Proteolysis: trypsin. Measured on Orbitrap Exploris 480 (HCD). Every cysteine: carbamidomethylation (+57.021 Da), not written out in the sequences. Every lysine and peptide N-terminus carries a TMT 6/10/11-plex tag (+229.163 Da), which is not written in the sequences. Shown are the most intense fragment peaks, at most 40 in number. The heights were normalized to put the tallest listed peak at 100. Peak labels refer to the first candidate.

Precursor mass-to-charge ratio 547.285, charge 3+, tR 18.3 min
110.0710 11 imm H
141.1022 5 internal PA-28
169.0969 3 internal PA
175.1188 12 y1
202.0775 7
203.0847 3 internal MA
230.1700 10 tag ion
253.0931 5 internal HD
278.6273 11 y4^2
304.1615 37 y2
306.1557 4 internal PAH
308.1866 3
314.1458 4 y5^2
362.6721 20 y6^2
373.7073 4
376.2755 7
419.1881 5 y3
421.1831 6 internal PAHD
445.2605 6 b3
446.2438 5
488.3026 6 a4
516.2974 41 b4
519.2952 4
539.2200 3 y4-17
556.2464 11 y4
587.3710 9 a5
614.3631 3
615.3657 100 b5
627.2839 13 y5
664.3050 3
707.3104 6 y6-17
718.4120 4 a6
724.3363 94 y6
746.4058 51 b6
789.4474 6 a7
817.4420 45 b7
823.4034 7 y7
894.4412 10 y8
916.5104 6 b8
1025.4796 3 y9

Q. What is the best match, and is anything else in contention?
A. GTGAVMAVPAHDER
Reliability: almost certain, 99%
Runners-up: nothing close

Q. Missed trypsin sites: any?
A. There are none.